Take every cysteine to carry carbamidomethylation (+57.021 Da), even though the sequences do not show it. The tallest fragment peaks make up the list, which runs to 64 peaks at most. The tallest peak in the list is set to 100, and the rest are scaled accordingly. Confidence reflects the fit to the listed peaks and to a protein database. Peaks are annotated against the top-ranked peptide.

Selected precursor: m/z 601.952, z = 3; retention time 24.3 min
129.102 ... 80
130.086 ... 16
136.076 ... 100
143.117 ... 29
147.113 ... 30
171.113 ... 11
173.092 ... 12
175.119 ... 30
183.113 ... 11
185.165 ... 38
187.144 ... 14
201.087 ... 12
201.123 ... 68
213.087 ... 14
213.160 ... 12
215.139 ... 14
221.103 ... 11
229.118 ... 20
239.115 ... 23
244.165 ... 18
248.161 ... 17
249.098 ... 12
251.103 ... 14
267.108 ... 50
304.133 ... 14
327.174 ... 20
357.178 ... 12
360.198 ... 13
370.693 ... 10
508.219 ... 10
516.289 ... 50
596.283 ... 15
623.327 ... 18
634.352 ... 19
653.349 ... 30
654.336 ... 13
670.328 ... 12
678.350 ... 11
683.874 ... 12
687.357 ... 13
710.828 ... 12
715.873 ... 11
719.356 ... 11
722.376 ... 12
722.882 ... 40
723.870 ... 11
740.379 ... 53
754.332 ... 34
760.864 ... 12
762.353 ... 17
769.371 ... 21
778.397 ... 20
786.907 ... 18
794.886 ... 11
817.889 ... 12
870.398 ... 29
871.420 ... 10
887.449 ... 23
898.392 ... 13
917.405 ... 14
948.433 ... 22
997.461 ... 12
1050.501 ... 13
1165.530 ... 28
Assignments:
175.12,y(1) +R
360.20,y(3) +AN
516.29,y(5) +GV
653.35,y(6) +H
327.17,y(6)^2
740.38,y(7) +S
370.69,y(7)^2
887.45,y(8) +F
1050.50,y(9) +Y
1165.53,y(10) +D
769.37,y(14)^2
267.11,b(2) +HE
754.33,b(7)
917.41,b(8) +Y
722.38,y(7)-H2O
760.86,y(14)-NH3^2
249.10,b(2)-H2O
508.22,b(5)-H2O
239.12,a(2)
596.28,parent-NH3^3
143.12,VA-CO internal
171.11,VA internal
173.09,TA internal
183.11,SI-H2O internal
201.12,SI internal
229.12,ID internal
136.08,imm Y
Suggested sequence: HETASIDYFSHGVANR 0.99
Modified residues: none
Matched intensity: 52%
Bond coverage: 9 of 15
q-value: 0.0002
Measured neutral mass: 1802.834 Da
Order not fixed by the main ion series: H1-E2, T3-I6, G12-V13, A14-N15

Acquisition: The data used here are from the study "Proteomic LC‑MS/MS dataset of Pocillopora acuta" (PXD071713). Sample organism: Pocillopora acuta. Enzyme: trypsin. Acquisition: HCD on Q Exactive HF.